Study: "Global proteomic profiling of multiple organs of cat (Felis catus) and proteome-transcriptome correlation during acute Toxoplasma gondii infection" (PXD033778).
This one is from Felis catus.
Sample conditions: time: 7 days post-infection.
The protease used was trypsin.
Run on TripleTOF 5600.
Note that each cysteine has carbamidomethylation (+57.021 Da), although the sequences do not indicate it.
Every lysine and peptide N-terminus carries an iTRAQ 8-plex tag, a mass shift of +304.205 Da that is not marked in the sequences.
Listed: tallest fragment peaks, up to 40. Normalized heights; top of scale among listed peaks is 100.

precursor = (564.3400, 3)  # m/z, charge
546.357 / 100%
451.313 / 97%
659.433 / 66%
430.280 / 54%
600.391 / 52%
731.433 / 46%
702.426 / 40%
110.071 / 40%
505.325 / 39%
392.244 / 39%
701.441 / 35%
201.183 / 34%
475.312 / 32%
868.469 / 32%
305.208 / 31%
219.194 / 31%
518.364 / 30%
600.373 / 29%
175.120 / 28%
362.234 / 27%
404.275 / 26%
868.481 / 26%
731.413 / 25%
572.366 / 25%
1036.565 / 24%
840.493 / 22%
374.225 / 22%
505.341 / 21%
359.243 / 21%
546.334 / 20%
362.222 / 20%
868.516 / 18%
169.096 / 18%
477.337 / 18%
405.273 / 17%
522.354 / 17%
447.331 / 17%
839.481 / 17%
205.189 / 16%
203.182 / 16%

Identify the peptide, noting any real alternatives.
  GLALLGPENAK: highly likely

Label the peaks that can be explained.
305.208 (intact tag), 362.234 (b1+), 374.225 (y4-H2O++), 447.331 (a2+), 451.313 (y1+), 475.312 (b2+), 505.325 (y2-NH3+), 518.364 (a3+), 522.354 (y2+), 546.357 (b3+), 659.433 (b4+)

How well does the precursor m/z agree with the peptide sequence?
The error is -15.2 ppm, given a calculated m/z of 564.3486.

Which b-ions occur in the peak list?
b1, b2, b3 and b4.

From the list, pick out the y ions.
y1 and y2.

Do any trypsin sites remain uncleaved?
None.